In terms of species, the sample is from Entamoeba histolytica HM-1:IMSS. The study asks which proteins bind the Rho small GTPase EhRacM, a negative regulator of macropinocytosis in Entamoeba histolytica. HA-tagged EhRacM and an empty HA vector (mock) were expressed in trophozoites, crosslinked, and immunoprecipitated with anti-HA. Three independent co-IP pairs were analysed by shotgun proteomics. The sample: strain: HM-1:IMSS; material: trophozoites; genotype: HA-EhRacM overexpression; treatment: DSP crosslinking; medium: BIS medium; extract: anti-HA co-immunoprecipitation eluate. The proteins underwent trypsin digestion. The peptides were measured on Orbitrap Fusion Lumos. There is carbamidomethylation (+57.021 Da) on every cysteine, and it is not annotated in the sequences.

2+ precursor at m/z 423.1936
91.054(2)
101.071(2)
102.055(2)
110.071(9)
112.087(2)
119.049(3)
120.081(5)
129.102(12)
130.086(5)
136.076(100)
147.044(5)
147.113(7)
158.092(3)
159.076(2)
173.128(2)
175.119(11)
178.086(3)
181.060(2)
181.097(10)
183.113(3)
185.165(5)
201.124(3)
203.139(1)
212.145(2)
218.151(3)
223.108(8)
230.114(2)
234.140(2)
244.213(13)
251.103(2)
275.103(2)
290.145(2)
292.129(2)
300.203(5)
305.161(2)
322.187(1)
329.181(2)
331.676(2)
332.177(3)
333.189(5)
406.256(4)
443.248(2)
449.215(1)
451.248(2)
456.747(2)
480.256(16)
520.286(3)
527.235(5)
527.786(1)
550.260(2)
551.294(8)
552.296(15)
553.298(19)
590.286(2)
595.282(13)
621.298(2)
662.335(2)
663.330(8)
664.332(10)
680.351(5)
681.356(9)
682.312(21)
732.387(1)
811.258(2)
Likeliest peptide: YSDFGTR - 0.98
Molecular formula: C37H52N10O13 | Calculated mass: 844.3715 Da | Error: +1.3 ppm | Explained intensity: 46% | Protein's organism: Entamoeba histolytica | Neutral mass: 844.373 Da
What each peak is: 112.087 -> Imm-R-NH3; 120.081 -> Imm-F; 136.076 -> Imm-Y; 158.092 -> y1-NH3; 159.076 -> internal GT; 175.119 -> y1; 223.108 -> a2; 251.103 -> b2; 333.189 -> y3; 480.256 -> y4; 595.282 -> y5; 682.312 -> y6